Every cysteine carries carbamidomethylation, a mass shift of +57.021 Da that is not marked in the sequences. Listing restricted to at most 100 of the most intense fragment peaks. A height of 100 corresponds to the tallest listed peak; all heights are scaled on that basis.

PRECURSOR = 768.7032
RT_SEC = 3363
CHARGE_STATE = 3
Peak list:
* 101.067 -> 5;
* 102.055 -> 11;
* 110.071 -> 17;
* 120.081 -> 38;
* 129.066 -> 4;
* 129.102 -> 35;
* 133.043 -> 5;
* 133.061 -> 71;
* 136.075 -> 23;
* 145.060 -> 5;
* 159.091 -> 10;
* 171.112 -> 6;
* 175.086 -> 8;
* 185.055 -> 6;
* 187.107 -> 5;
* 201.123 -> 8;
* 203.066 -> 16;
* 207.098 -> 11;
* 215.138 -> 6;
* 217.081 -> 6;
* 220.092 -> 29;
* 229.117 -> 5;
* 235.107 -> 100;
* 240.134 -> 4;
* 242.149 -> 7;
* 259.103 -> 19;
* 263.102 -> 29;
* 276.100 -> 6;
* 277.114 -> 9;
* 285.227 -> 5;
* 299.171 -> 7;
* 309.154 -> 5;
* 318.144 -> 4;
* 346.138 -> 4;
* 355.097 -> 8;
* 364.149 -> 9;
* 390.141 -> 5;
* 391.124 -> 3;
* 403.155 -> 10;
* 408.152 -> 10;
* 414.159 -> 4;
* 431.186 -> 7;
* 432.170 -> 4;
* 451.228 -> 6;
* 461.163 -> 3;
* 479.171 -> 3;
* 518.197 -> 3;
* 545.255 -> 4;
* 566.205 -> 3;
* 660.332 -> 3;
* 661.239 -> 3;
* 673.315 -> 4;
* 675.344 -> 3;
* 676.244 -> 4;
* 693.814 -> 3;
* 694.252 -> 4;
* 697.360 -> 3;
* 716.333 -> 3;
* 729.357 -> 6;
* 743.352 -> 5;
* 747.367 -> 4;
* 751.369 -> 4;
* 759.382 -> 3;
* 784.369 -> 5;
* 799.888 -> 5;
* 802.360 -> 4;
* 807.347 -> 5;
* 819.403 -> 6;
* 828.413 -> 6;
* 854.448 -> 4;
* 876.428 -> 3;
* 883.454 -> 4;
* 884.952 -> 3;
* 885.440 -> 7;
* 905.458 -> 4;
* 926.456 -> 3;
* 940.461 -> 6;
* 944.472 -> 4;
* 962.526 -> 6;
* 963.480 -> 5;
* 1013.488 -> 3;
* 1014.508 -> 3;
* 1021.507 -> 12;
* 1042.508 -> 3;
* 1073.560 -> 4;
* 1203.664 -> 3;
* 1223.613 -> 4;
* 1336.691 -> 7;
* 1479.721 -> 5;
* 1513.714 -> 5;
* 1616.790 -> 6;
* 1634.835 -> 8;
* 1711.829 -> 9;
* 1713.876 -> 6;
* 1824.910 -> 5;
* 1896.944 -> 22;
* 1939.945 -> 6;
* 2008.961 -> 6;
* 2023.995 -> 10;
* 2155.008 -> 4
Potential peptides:
#1 DFTDSQLQEGKHVIGLQMGSN | 0.99
Modified residues: none
Theoretical neutral mass: 2303.0852 Da
Cleavages seen: 14 of 20
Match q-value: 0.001
Residues whose order the peaks leave open: D1-F2, Q6-L7, Q8-H12
Annotated peaks:
- 102.055: immonium E
- 110.071: immonium H
- 120.081: immonium F
- 133.061: y1
- 145.060: internal GS
- 171.112: internal IG
- 203.066: y2-NH3
- 217.081: internal TD
- 220.092: y2
- 235.107: a2
- 242.149: internal QL
- 259.103: y3-H2O
- 263.102: b2
- 276.100: internal MGS
- 277.114: y3
- 299.171: internal GLQ
- 346.138: b3-H2O
- 364.149: b3
- 390.141: y4-H2O
- 391.124: y4-NH3
- 408.152: y4
- 432.170: internal TDSQ
- 461.163: b4-H2O
- 479.171: b4
- 518.197: y5-H2O
- 566.205: b5
- 676.244: b6-H2O
- 693.814: b12²⁺
- 743.352: b13²⁺
- 799.888: b14²⁺
- 802.360: y8-NH3
- 807.347: b7
- 819.403: y8
- 828.413: b15²⁺
- 876.428: b16-NH3²⁺
- 884.952: b16²⁺
- 940.461: b17-NH3²⁺
- 1014.508: b18²⁺
- 1021.507: y19²⁺
- 1223.613: y12-NH3
- 1479.721: y14-H2O
- 1896.944: b17
- 2023.995: y19-H2O
- 2155.008: b20-NH3

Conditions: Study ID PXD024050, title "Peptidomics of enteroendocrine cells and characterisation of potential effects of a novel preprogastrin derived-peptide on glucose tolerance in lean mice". The biological material was derived from Mus musculus. Undigested sample; no protease applied. Run on Q Exactive.